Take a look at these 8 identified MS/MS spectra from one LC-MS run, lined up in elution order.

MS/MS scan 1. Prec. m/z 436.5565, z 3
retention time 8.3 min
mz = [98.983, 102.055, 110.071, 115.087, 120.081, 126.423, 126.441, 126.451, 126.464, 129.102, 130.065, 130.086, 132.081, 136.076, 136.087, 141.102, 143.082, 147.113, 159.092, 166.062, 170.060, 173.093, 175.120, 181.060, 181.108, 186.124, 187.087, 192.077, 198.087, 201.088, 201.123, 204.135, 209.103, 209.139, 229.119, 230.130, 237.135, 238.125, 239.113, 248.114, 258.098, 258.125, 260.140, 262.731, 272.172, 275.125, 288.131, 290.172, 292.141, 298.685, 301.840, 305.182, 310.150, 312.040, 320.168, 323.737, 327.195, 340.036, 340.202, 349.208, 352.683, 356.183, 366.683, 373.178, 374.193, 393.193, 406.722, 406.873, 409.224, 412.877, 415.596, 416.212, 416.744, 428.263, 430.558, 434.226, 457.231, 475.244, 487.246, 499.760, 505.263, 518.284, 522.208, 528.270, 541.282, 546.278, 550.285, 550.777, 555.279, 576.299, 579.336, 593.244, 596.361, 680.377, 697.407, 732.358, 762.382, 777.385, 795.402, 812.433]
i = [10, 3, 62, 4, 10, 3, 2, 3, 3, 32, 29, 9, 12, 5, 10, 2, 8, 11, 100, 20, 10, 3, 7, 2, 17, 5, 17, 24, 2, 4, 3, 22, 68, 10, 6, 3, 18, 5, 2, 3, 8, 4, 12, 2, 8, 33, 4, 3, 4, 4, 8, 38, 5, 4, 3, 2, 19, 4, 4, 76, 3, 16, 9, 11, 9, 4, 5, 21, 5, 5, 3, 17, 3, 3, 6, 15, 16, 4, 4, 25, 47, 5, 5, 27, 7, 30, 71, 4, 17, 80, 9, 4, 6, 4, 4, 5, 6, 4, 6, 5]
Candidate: AHTWDTPARPR
Estimated confidence: confident
Modifications: none
Chemical formula: C57H86N20O16
Monoisotopic mass: 1306.6531 Da
Taxon: Sordaria macrospora
What each peak is: 175.120 -> y(1) +R | 272.172 -> y(2) +P | 596.361 -> y(5) +PAR | 298.685 -> y(5)²⁺ | 697.407 -> y(6) +T | 349.208 -> y(6)²⁺ | 812.433 -> y(7) +D | 406.722 -> y(7)²⁺ | 499.760 -> y(8)²⁺ +W | 550.285 -> y(9)²⁺ +T | 412.877 -> y(10)³⁺ +H | 209.103 -> b(2) +AH | 310.150 -> b(3) +T | 579.336 -> y(5)-NH3 | 290.172 -> y(5)-NH3²⁺ | 680.377 -> y(6)-NH3 | 340.202 -> y(6)-H2O²⁺ | 795.402 -> y(7)-NH3 | 541.282 -> y(9)-H2O²⁺ | 292.141 -> b(3)-H2O | 593.244 -> b(5)-H2O | 181.108 -> a(2) | 430.558 -> precursor-H2O³⁺ | 110.071 -> H immonium | 159.092 -> W immonium

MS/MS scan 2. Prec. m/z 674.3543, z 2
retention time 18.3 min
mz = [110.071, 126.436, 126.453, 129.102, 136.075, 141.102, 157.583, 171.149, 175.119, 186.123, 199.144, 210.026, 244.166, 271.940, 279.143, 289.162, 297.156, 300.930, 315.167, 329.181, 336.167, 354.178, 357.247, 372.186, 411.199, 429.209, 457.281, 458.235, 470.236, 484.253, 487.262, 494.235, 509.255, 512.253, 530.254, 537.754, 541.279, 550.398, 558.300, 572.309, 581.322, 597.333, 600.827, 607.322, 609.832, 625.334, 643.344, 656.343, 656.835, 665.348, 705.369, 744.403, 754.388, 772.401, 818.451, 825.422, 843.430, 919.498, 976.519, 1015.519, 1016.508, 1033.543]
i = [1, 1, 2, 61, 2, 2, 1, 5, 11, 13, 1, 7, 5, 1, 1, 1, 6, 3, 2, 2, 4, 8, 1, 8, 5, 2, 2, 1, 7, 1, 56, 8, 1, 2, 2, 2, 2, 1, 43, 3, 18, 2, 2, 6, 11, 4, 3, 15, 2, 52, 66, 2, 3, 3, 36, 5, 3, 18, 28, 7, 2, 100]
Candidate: EGKGGTLFAPTNR
Estimated confidence: confident
Modifications: none
Chemical formula: C58H94N18O19
Monoisotopic mass: 1346.6943 Da
Taxon: Sordaria macrospora
What each peak is: 175.119 -> y(1) +R | 289.162 -> y(2) +N | 487.262 -> y(4) +PT | 558.300 -> y(5) +A | 705.369 -> y(6) +F | 818.451 -> y(7) +L | 919.498 -> y(8) +T | 976.519 -> y(9) +G | 1033.543 -> y(10) +G | 581.322 -> y(11)²⁺ +K | 609.832 -> y(12)²⁺ +G | 315.167 -> b(3) +EGK | 372.186 -> b(4) +G | 429.209 -> b(5) +G | 530.254 -> b(6) +T | 643.344 -> b(7) +L | 470.236 -> y(4)-NH3 | 1016.508 -> y(10)-NH3 | 600.827 -> y(12)-H2O²⁺ | 297.156 -> b(3)-H2O | 354.178 -> b(4)-H2O | 411.199 -> b(5)-H2O | 625.334 -> b(7)-H2O | 772.401 -> b(8)-H2O | 843.430 -> b(9)-H2O | 665.348 -> precursor-H2O²⁺ | 186.123 -> GK internal | 329.181 -> GGTL internal

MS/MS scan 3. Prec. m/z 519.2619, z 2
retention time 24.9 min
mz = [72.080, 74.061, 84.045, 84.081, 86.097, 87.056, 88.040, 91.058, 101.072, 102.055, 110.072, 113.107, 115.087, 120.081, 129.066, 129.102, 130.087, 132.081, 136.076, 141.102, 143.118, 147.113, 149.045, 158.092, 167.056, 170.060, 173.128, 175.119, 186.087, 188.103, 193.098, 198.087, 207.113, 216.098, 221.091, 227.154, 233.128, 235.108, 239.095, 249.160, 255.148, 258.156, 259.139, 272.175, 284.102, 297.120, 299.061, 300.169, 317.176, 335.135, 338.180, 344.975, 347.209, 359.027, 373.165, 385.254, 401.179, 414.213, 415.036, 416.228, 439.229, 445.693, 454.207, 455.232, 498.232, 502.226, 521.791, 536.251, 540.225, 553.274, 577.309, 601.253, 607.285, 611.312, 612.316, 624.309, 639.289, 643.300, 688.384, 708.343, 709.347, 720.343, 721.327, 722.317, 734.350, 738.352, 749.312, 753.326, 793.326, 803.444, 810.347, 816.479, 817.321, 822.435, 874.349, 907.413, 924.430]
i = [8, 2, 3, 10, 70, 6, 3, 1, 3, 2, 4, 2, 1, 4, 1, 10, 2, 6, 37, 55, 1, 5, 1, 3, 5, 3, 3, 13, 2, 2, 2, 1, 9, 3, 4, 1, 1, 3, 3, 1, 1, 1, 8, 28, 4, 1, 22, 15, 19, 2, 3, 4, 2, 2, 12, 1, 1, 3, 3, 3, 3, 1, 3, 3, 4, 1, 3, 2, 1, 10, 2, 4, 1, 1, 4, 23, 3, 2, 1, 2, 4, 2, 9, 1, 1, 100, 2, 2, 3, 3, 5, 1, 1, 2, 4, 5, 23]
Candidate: IWNANTYR
Estimated confidence: confident
Modifications: none
Chemical formula: C47H68N14O13
Monoisotopic mass: 1036.5090 Da
Taxon: Sordaria macrospora
What each peak is: 175.119 -> y(1) +R | 338.180 -> y(2) +Y | 439.229 -> y(3) +T | 553.274 -> y(4) +N | 624.309 -> y(5) +A | 738.352 -> y(6) +N | 924.430 -> y(7) +W | 300.169 -> b(2) +IW | 414.213 -> b(3) +N | 158.092 -> y(1)-NH3 | 607.285 -> y(5)-NH3 | 720.343 -> y(6)-H2O | 721.327 -> y(6)-NH3 | 907.413 -> y(7)-NH3 | 454.207 -> y(7)-NH3²⁺ | 272.175 -> a(2) | 186.087 -> NA internal | 188.103 -> NT-CO internal | 198.087 -> NT-H2O internal | 216.098 -> NT internal | 401.179 -> NANT internal | 74.061 -> T immonium | 86.097 -> L/I immonium | 87.056 -> N immonium | 136.076 -> Y immonium

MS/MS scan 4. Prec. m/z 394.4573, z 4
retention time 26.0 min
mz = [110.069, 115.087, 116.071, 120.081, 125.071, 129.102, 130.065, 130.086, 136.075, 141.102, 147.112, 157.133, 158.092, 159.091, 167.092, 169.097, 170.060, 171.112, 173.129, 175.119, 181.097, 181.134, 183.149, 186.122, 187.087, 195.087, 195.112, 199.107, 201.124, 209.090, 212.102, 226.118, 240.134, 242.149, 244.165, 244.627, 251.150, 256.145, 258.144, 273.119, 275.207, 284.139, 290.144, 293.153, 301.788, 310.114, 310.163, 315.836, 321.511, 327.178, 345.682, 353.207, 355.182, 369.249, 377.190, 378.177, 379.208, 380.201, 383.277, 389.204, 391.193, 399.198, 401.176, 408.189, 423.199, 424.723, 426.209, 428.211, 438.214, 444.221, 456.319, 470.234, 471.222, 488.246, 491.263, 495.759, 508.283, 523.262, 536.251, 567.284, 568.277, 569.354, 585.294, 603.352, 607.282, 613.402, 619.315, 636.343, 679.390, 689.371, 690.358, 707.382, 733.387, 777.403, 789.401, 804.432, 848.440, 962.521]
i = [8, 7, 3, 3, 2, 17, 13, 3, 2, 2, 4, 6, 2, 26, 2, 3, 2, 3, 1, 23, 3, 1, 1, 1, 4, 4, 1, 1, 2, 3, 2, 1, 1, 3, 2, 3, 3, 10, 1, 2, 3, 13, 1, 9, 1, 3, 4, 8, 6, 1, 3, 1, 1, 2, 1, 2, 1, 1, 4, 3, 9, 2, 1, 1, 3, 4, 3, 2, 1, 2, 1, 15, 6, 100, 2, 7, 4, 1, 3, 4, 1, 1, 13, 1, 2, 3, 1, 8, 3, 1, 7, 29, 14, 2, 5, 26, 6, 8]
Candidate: KEHLQAPWPPTDR
Estimated confidence: confident
Modifications: none
Chemical formula: C71H107N21O20
Monoisotopic mass: 1573.8001 Da
Taxon: Sordaria macrospora
What each peak is: 175.119 -> y(1) +R | 290.144 -> y(2) +D | 391.193 -> y(3) +T | 488.246 -> y(4) +P | 244.627 -> y(4)²⁺ | 585.294 -> y(5) +P | 293.153 -> y(5)²⁺ | 470.234 -> y(8)²⁺ +APW | 258.144 -> b(2) +KE | 508.283 -> b(4) +HL | 636.343 -> b(5) +Q | 707.382 -> b(6) +A | 804.432 -> b(7) +P | 495.759 -> b(8)²⁺ +W | 158.092 -> y(1)-NH3 | 273.119 -> y(2)-NH3 | 471.222 -> y(4)-NH3 | 567.284 -> y(5)-H2O | 568.277 -> y(5)-NH3 | 426.209 -> y(7)-NH3²⁺ | 240.134 -> b(2)-H2O | 377.190 -> b(3)-H2O | 378.177 -> b(3)-NH3 | 491.263 -> b(4)-NH3 | 619.315 -> b(5)-NH3 | 310.163 -> b(5)-NH3²⁺ | 689.371 -> b(6)-H2O | 690.358 -> b(6)-NH3 | 345.682 -> b(6)-NH3²⁺ | 679.390 -> a(6) | 141.102 -> AP-CO internal | 169.097 -> AP internal | 171.112 -> PT-CO internal | 181.097 -> PT-H2O internal | 195.112 -> PP internal | 199.107 -> PT internal | 242.149 -> LQ internal | 251.150 -> HL internal | 256.145 -> PW-CO internal | 284.139 -> PW internal | 379.208 -> HLQ internal | 110.069 -> H immonium | 159.091 -> W immonium

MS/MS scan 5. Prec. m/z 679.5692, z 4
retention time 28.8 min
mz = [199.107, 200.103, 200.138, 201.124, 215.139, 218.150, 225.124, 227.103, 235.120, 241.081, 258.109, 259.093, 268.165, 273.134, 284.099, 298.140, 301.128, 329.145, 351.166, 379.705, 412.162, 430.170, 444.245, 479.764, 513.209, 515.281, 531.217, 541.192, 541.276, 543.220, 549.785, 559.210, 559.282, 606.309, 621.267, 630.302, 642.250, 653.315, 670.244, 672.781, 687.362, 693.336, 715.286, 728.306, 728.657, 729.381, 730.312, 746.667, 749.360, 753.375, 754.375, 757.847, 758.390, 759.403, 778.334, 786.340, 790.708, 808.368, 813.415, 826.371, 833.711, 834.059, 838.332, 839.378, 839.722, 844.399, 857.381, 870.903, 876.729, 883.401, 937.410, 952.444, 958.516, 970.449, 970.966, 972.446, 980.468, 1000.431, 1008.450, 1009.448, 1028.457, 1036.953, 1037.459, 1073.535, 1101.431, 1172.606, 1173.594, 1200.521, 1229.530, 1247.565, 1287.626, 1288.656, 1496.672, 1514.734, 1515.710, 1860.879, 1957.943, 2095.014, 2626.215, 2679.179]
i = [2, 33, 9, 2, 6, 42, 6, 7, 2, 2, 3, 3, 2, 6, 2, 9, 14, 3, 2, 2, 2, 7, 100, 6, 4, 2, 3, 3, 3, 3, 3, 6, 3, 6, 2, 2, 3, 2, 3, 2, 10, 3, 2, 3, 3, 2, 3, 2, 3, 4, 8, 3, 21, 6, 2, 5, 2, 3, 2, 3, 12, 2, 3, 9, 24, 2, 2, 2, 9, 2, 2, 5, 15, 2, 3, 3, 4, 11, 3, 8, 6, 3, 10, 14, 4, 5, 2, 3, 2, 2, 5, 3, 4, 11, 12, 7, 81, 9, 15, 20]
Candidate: AQEEYHPAVC(+57.02)DKDVDSIAKDPEAK
Estimated confidence: confident
Modifications: carbamidomethylation on C10
Chemical formula: C115H179N31O43S
Monoisotopic mass: 2714.2494 Da
Taxon: Sordaria macrospora
What each peak is: 218.150 -> y(2) +AK | 444.245 -> y(4) +PE | 559.282 -> y(5) +D | 687.362 -> y(6) +K | 758.390 -> y(7) +A | 379.705 -> y(7)²⁺ | 958.516 -> y(9) +SI | 479.764 -> y(9)²⁺ | 1073.535 -> y(10) +D | 1172.606 -> y(11) +V | 1287.626 -> y(12) +D | 1860.879 -> y(17) | 1957.943 -> y(18) +P | 653.315 -> y(18)³⁺ | 2095.014 -> y(19) +H | 753.375 -> y(20)³⁺ +Y | 839.378 -> y(22)³⁺ +EE | 200.103 -> b(2) +AQ | 329.145 -> b(3) +E | 200.138 -> y(2)-H2O | 201.124 -> y(2)-NH3 | 970.966 -> y(18)-NH3²⁺ | 2626.215 -> y(23)-H2O | 838.332 -> b(7)-NH3 | 1008.450 -> b(9)-NH3 | 642.250 -> b(11)-NH3²⁺ | 199.107 -> PE-CO internal | 227.103 -> PE internal | 235.120 -> HP internal | 241.081 -> EE-H2O internal | 258.109 -> QE internal | 259.093 -> EE internal | 268.165 -> PAV internal | 273.134 -> YH-CO internal | 298.140 -> PEA internal | 301.128 -> YH internal | 412.162 -> EYH-H2O internal | 430.170 -> EYH internal | 543.220 -> PAVC(+57.02)D internal | 559.210 -> EEYH internal

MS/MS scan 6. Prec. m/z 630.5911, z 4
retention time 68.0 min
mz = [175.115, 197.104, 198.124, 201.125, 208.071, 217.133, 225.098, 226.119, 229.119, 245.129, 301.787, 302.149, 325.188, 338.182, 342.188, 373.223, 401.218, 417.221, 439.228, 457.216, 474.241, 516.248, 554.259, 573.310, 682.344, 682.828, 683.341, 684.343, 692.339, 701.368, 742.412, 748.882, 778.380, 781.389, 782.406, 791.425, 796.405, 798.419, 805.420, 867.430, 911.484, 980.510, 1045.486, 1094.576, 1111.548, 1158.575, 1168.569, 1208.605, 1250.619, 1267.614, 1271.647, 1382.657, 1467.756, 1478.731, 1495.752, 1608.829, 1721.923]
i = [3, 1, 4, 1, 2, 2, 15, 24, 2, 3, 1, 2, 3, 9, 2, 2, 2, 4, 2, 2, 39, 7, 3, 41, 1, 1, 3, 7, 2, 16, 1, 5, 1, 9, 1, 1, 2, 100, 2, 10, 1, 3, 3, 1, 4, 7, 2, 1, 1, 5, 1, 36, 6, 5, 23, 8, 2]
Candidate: SHLTDKNAPFGVDLLLPQVGGNAR
Estimated confidence: confident
Modifications: none
Chemical formula: C111H179N33O34
Monoisotopic mass: 2518.3292 Da
Taxon: Sordaria macrospora
What each peak is: 417.221 -> y(4) | 474.241 -> y(5) +G | 573.310 -> y(6) +V | 701.368 -> y(7) +Q | 798.419 -> y(8) +P | 225.098 -> b(2) +SH | 338.182 -> b(3) +L | 439.228 -> b(4) +T | 554.259 -> b(5) +D | 682.344 -> b(6) +K | 796.405 -> b(7) +N | 867.430 -> b(8) +A | 1111.548 -> b(10) +PF | 1168.569 -> b(11) +G | 1382.657 -> b(13) +VD | 1495.752 -> b(14) +L | 1608.829 -> b(15) +L | 1721.923 -> b(16) +L | 782.406 -> b(23)³⁺ | 342.188 -> y(3)-H2O | 457.216 -> y(5)-NH3 | 684.343 -> y(7)-NH3 | 781.389 -> y(8)-NH3 | 778.380 -> b(7)-H2O | 1250.619 -> b(12)-NH3 | 682.828 -> b(13)-H2O²⁺ | 1478.731 -> b(14)-NH3 | 197.104 -> a(2) | 1467.756 -> a(14) | 198.124 -> PQ-CO internal | 201.125 -> DL-CO internal | 217.133 -> PF-CO internal | 226.119 -> PQ internal | 229.119 -> DL internal | 245.129 -> PF internal | 302.149 -> PFG internal | 325.188 -> PQV internal | 401.218 -> PFGV internal | 516.248 -> PFGVD internal

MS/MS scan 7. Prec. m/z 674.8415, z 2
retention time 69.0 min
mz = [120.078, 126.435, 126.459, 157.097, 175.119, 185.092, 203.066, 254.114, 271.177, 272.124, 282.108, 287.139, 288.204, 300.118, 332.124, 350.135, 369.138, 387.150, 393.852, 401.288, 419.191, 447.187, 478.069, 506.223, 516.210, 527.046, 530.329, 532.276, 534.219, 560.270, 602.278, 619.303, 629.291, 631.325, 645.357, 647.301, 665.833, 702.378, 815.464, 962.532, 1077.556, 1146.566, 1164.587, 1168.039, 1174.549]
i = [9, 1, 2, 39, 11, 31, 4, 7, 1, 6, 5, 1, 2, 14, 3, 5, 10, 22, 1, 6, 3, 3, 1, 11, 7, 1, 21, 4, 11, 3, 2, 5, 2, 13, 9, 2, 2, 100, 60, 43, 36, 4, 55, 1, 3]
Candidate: SPSDFLGDELLR
Estimated confidence: confident
Modifications: none
Chemical formula: C59H93N15O21
Monoisotopic mass: 1347.6670 Da
Taxon: Sordaria macrospora
What each peak is: 175.119 -> y(1) +R | 288.204 -> y(2) +L | 401.288 -> y(3) +L | 530.329 -> y(4) +E | 645.357 -> y(5) +D | 702.378 -> y(6) +G | 815.464 -> y(7) +L | 962.532 -> y(8) +F | 1077.556 -> y(9) +D | 1164.587 -> y(10) +S | 631.325 -> y(11)²⁺ +P | 185.092 -> b(2) +SP | 272.124 -> b(3) +S | 387.150 -> b(4) +D | 534.219 -> b(5) +F | 647.301 -> b(6) +L | 271.177 -> y(2)-NH3 | 254.114 -> b(3)-H2O | 369.138 -> b(4)-H2O | 516.210 -> b(5)-H2O | 629.291 -> b(6)-H2O | 157.097 -> a(2) | 506.223 -> a(5) | 665.833 -> precursor-H2O²⁺ | 203.066 -> SD internal | 282.108 -> PSD-H2O internal | 300.118 -> PSD internal | 332.124 -> SDF-H2O internal | 350.135 -> SDF internal | 447.187 -> PSDF internal | 560.270 -> PSDFL internal

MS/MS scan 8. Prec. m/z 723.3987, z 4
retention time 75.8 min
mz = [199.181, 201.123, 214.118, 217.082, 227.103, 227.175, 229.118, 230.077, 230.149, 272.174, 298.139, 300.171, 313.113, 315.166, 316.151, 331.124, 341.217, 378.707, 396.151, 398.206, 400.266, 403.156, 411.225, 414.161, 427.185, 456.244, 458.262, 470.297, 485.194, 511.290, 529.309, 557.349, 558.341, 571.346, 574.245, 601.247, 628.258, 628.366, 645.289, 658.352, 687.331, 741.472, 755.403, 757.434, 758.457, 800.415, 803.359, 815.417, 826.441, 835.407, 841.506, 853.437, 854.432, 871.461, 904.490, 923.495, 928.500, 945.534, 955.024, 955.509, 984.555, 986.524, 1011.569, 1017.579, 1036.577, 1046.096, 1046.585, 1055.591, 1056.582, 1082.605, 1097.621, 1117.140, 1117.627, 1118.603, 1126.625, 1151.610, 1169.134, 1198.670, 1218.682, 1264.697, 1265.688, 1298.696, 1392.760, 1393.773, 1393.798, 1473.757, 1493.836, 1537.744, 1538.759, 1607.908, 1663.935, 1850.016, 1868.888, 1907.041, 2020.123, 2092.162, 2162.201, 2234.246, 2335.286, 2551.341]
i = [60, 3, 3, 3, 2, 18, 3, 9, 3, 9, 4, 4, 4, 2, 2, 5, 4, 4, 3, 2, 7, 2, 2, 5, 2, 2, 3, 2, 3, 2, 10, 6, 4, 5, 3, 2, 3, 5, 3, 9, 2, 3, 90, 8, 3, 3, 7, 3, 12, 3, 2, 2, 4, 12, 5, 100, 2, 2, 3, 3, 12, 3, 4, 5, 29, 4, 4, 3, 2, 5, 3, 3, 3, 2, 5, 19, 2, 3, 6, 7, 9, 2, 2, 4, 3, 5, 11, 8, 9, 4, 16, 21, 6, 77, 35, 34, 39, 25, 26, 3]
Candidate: LINDTTAAALGWGITKLDLPAPEEKPR
Estimated confidence: confident
Modifications: none
Chemical formula: C130H212N34O40
Monoisotopic mass: 2889.5600 Da
Taxon: Sordaria macrospora
What each peak is: 272.174 -> y(2) +PR | 400.266 -> y(3) +K | 529.309 -> y(4) +E | 755.403 -> y(6) +PE | 826.441 -> y(7) +A | 923.495 -> y(8) +P | 1036.577 -> y(9) +L | 1151.610 -> y(10) +D | 1264.697 -> y(11) +L | 1392.760 -> y(12) +K | 1493.836 -> y(13) +T | 1663.935 -> y(15) +GI | 1850.016 -> y(16) +W | 1907.041 -> y(17) +G | 2020.123 -> y(18) +L | 1046.096 -> y(19)²⁺ +A | 2162.201 -> y(20) +A | 1117.140 -> y(21)²⁺ +A | 227.175 -> b(2) +LI | 341.217 -> b(3) +N | 456.244 -> b(4) +D | 658.352 -> b(6) +TT | 800.415 -> b(8) +AA | 871.461 -> b(9) +A | 511.290 -> y(4)-H2O | 853.437 -> b(9)-H2O | 854.432 -> b(9)-NH3 | 199.181 -> a(2) | 201.123 -> LD-CO internal | 214.118 -> AAA internal | 217.082 -> DT internal | 227.103 -> PE internal | 229.118 -> LD internal | 230.077 -> ND internal | 230.149 -> TK internal | 298.139 -> APE internal | 313.113 -> NDT-H2O internal | 315.166 -> TAAA internal | 331.124 -> NDT internal | 427.185 -> APEE internal | 458.262 -> TKLD internal | 470.297 -> KLDL internal | 1393.773 -> y(12) M+1

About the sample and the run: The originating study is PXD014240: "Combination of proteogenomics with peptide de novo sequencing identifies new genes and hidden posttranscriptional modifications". The sample is from Sordaria macrospora. The sample: strain: R19027 (wild type); genotype: wild type; genome: PRJNA391581; material: mycelium; time: 7 days; medium: BMM liquid medium; method: trypsin digestion, pH 8. Proteolysis was carried out with trypsin.